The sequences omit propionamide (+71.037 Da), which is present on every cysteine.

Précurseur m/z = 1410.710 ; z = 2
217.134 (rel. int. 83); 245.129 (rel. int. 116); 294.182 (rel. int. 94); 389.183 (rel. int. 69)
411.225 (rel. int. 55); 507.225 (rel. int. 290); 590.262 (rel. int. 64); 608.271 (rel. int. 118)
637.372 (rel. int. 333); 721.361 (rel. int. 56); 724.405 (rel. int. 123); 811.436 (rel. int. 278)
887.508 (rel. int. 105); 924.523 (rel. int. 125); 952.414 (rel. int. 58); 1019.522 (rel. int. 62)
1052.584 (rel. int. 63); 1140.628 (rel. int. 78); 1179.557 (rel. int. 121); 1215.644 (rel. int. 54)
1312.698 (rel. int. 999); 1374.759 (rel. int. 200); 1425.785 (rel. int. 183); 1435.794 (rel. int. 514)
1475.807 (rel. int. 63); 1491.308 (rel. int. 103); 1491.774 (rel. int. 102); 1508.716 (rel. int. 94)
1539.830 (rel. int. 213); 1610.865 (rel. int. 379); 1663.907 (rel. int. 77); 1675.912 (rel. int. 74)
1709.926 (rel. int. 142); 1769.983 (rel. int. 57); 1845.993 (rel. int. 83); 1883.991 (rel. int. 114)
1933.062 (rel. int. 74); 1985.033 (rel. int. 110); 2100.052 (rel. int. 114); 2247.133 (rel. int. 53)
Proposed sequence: TDLPFFDTCVANLPYQISSPFVFK (99%)
Modified residues: only the fixed ones
Elemental formula: C134H194N28O37S
Theoretical neutral mass: 2819.3880 Da
Backbone bonds with an ion: 16 of 23
Source protein: Dimethyladenosine transferase (DIMT1, Q9UNQ2)
Residues: 117-140
Precursor neutral mass: 2819.405 Da
Residues the ladder does not order: T1-F5, P20-V22, F23-K24
Annotated peaks: y2 (294.182); y5 (637.372); y6 (724.405); y7 (811.436); y8 (924.523); y9 (1052.584); y10 (1215.644); y11 (1312.698); y12 (1425.785); y13 (1539.830); y14 (1610.865); y15 (1709.926); y16 (1883.991); y17 (1985.033); y18 (2100.052); y19 (2247.133); b6 (721.361); b13 (1508.716); internal PF-CO (217.134); internal PF (245.129); internal PYQ (389.183); internal PFFD (507.225); internal PFFDT (608.271)

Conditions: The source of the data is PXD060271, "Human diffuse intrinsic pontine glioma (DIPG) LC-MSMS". organism=Homo sapiens. Proteolysis: trypsin. Which instrument and fragmentation? Q Exactive HF and HCD.